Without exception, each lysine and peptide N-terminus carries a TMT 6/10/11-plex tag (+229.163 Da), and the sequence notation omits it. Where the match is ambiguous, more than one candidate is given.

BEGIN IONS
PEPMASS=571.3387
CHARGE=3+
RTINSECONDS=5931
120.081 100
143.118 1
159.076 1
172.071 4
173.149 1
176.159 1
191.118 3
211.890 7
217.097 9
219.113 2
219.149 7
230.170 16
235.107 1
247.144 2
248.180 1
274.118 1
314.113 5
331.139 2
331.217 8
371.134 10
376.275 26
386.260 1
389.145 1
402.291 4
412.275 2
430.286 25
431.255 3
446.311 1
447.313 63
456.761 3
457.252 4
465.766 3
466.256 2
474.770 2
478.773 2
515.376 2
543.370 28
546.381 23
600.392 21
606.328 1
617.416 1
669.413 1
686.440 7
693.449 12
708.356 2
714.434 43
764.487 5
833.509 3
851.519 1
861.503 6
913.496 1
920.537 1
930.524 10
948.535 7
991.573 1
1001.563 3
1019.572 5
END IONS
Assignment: TVLGNFSAFVAK
Estimated confidence: 99%
Modifications: only the fixed ones
Formula: C75[13C]8H132N16[15N]2O20
Theoretical neutral mass: 1711.0074 Da
Error: -7.7 ppm
Bonds covered: 11 of 11
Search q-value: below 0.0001
Protein's organism: Equus caballus
Measured neutral mass: 1710.994 Da
Peak identities: 120.081 is immonium F, 159.076 is int SA, 172.071 is int GN, 191.118 is int AF-CO, 217.097 is int FS-H2O, 219.113 is int AF, 219.149 is int FV-CO, 230.170 is whole tag, 235.107 is int FS, 247.144 is int FV, 331.217 is b1, 376.275 is y1, 402.291 is a2, 412.275 is b2-H2O, 430.286 is b2, 447.313 is y2, 515.376 is a3, 543.370 is b3, 546.381 is y3, 600.392 is b4, 686.440 is a5, 693.449 is y4, 714.434 is b5, 764.487 is y5, 833.509 is y6-H2O, 851.519 is y6, 861.503 is b6, 920.537 is a7, 930.524 is b7-H2O, 948.535 is b7, 991.573 is a8, 1001.563 is b8-H2O, 1019.572 is b8

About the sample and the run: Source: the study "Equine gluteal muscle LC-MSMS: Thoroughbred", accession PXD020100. The analysed material came from Equus caballus. Sample details: strain: Thoroughbred; material: gluteus medius muscle; mixed groups: 5 RER-susceptible and 5 control horses in one TMT11 multiplex. The protease here was trypsin. Instrument of acquisition: Q Exactive HF.